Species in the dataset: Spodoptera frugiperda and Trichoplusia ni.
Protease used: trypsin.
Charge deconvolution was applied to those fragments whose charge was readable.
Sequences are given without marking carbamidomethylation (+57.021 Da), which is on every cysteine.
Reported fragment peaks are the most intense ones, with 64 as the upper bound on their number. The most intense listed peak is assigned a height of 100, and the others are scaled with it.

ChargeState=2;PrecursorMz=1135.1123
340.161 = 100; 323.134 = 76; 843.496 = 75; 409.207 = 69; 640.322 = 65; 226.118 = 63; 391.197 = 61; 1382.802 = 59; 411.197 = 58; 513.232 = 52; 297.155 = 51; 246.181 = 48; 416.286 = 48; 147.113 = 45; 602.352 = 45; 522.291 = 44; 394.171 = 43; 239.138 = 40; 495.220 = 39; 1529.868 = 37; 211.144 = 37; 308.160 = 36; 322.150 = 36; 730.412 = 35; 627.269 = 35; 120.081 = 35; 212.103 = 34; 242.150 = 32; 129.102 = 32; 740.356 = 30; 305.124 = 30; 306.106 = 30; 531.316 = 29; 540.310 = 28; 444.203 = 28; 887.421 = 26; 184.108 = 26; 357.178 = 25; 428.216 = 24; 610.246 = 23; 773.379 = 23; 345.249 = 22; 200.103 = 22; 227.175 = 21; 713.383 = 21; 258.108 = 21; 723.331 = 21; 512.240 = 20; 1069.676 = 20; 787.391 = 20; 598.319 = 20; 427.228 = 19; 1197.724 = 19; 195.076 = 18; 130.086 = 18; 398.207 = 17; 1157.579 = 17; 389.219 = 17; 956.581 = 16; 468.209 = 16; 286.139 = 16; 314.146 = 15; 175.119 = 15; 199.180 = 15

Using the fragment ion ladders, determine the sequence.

In neutral form, the 2+ precursor at m/z 1135.1123 has a mass of 2268.210 Da.

Start at 19.018 (water plus a proton) and follow the y series from the C-terminus:
y1 147.113: +128.095 = K
y2 246.181: +99.068 = V
y3 345.249: +99.068 = V
y4 416.286: +71.037 = A
y5 531.316: +115.030 = D
y6 602.352: +71.036 = A
y7 730.412: +128.060 = Q
y8 843.496: +113.084 = L/I
y9 956.581: +113.085 = L/I
y10 1069.676: +113.095 = L/I
y11 1197.724: +128.048 = Q
y13 1382.802: +185.078 = maybe A + N, or G + Q; order not shown
y14 1529.868: +147.066 = F
Delta mass, final y ion to intact peptide (MH+): 739.35 = an unresolved gap

b ladder, read from the N-terminal end, beginning with a proton (1.007):
b2 212.103: +211.096 = maybe N + P; order not shown
b3 340.161: +128.058 = Q
b4 411.197: +71.036 = A
b5 512.240: +101.043 = T
b6 627.269: +115.029 = D
b7 740.356: +113.087 = L/I
b8 887.421: +147.065 = F

What the steps support is [211.096]QATDLF[185.078]QLLLQADAVVK; they leave the rest open. Each L may be isoleucine.

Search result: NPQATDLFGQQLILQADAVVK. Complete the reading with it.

The gap of 211.096 is NP, calculated 211.096.
The gap of 185.078 is GQ, calculated 185.080.
Total: 2268.211 Da calculated, 2268.210 Da from the precursor.

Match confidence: confident, 99%
Fragment annotation: 120.081 imm F; 129.102 y1-H2O; 130.086 y1-NH3; 147.113 y1; 184.108 a2; 195.076 b2-NH3; 199.180 int LI-CO; 200.103 int QA; 212.103 b2; 226.118 int PQ; 227.175 int LI; 242.150 int QL; 246.181 y2; 258.108 int ADA; 286.139 int DAV; 297.155 int PQA; 314.146 int GQQ; 322.150 b3-H2O; 323.134 b3-NH3; 340.161 b3; 345.249 y3; 357.178 int ADAV; 394.171 b4-NH3; 411.197 b4; 416.286 y4; 427.228 int GQQL; 428.216 int LQAD; 495.220 b5-NH3; 512.240 b5; 513.232 int PQATD; 531.316 y5; 602.352 y6; 610.246 b6-NH3; 627.269 b6; 713.383 y7-NH3; 723.331 b7-NH3; 730.412 y7; 740.356 b7; 843.496 y8; 887.421 b8; 956.581 y9; 1069.676 y10; 1197.724 y11; 1382.802 y13; 1529.868 y14